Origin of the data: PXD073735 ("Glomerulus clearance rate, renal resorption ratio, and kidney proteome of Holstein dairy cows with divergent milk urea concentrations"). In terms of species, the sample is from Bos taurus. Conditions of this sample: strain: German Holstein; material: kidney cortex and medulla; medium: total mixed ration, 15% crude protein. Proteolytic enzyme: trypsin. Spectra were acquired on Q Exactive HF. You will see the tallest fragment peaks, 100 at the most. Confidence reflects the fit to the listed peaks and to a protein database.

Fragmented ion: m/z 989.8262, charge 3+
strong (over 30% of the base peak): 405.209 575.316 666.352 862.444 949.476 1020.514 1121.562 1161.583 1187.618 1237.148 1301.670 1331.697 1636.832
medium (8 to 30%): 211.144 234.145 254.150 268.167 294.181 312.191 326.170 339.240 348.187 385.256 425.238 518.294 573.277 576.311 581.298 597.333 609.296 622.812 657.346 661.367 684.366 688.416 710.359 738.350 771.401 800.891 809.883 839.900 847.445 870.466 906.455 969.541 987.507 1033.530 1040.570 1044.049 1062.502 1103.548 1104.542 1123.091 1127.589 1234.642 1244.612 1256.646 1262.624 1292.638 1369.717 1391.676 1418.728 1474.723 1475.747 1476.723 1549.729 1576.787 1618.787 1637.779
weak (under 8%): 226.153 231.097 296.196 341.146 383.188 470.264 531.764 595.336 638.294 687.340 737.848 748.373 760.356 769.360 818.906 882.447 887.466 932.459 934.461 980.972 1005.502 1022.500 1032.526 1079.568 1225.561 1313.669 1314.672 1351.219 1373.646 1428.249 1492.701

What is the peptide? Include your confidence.
VPVLDHWWQTETGSPITASC(+71.04)IGLGNSK [firm]

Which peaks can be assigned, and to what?
211.144 (int. PI), 231.097 (int. TE), 234.145 (y2), 294.181 (int. PIT-H2O), 296.196 (b3), 312.191 (int. PIT), 348.187 (y3), 405.209 (y4), 425.238 (int. PVLD), 470.264 (int. PITAS), 518.294 (y5), 575.316 (y6), 581.298 (b9(2+)), 622.812 (b10-H2O(2+)), 657.346 (y13-H2O(2+)), 661.367 (b6), 666.352 (y13(2+)), 687.340 (b11-H2O(2+)), 737.848 (b12-H2O(2+)), 738.350 (b12-NH3(2+)), 748.373 (int. PVLDHW), 809.883 (b14-H2O(2+)), 847.445 (b7), 862.444 (y8), 932.459 (y9-NH3), 949.476 (y9), 1020.514 (y10), 1033.530 (b8), 1103.548 (y11-H2O), 1104.542 (y11-NH3), 1121.562 (y11), 1161.583 (b9), 1234.642 (y12), 1244.612 (b10-H2O), 1262.624 (b10), 1313.669 (y13-H2O), 1314.672 (y13-NH3), 1331.697 (y13), 1373.646 (b11-H2O), 1391.676 (b11), 1418.728 (y14), 1474.723 (b12-H2O), 1475.747 (y15), 1492.701 (b12), 1549.729 (b13), 1576.787 (y16)
Likely interfering peptide: IGPVEVESALAEHPAVLESAVVSSPDPIR/3 at m/z 990.20, with 268.167 (b3), 385.256 (y3), 597.333 (y5), 684.366 (y6), 771.401 (y7), 870.466 (y8), 969.541 (y9), 1040.570 (y10), 1256.646 (y12)